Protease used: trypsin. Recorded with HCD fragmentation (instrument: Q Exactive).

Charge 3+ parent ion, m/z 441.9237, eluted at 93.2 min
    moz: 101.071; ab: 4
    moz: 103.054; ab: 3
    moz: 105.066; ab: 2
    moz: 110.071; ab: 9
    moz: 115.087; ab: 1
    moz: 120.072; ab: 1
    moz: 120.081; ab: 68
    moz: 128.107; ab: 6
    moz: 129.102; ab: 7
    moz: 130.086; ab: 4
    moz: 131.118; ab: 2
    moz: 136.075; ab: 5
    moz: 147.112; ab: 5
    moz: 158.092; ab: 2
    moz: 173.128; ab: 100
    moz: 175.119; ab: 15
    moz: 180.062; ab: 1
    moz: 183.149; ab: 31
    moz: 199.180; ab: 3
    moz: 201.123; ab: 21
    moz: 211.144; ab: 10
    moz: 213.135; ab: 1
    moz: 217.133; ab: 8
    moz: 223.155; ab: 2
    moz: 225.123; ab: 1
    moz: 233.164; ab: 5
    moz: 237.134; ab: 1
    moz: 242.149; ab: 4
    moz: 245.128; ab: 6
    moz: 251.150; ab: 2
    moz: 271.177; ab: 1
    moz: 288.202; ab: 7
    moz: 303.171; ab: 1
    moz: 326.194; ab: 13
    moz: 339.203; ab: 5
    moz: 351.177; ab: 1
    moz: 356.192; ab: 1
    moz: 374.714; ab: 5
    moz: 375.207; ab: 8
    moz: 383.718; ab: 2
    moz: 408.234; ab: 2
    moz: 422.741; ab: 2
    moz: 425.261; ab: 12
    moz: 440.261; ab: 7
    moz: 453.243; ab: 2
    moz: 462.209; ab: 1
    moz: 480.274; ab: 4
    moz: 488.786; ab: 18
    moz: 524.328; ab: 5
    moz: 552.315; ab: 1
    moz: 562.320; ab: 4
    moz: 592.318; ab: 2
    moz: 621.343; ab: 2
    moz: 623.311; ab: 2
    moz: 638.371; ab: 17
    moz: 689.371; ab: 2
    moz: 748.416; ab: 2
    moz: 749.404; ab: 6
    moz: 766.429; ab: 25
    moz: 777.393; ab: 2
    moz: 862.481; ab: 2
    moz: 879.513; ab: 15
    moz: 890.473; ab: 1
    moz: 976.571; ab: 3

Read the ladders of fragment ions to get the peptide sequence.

The precursor is at m/z 441.9237, its charge is 3+, and its neutral mass is 1322.749 Da.

y series, C-terminal end first, starting from the mass of water plus a proton (19.018):
y1 175.119: +156.101 = R
y2 288.202: +113.083 = L/I
y3 425.261: +137.059 = H
y4 524.328: +99.067 = V
y5 638.371: +114.043 = N
y6 766.429: +128.058 = Q
y7 879.513: +113.084 = L/I
y8 976.571: +97.058 = P
From the last y ion to the whole peptide (MH+): 347.19 = a stretch of undetermined residues

Partial sequence: <gap 347.19>PLQNVHLR. L = Leu or Ile.

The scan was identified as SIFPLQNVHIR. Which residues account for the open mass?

- SIF: calculated 347.185, observed 347.19
Calculated mass 1322.746 Da; observed 1322.749 Da.

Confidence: confident, 99%
Fragment ions: a(2) = 173.13 | imm. F = 120.08 | internal-PL-CO = 183.15 | y(6) = 766.43 | b(2) = 201.12 | y(8)++ = 488.79 | y(5) = 638.37 | y(1) = 175.12 | y(7) = 879.51 | y(8)+++ = 326.19 | y(3) = 425.26 | internal-PL = 211.14 | imm. H = 110.07 | internal-FP-CO = 217.13 | y(6)-NH3++ = 375.21 | y(7)++ = 440.26 | y(2) = 288.20 | internal-FP = 245.13 | y(6)-NH3 = 749.40 | y(4) = 524.33 | internal-PLQ = 339.20 | y(9)++ = 562.32 | internal-LQ = 242.15 | y(8)-NH3++ = 480.27 | imm. Q = 101.07 | y(8) = 976.57 | internal-HI-CO = 223.16 | internal-PLQN = 453.24 | internal-HI = 251.15 | y(3)-NH3 = 408.23 | y(6)++ = 383.72 | y(7)-NH3 = 862.48 | internal-PLQNVH = 689.37 | y(1)-NH3 = 158.09 | y(5)-NH3 = 621.34 | y(3)++ = 213.14 | y(2)-NH3 = 271.18 | internal-LQN = 356.19 | internal-PLQNV = 552.32 | internal-VH = 237.13 | internal-NVH = 351.18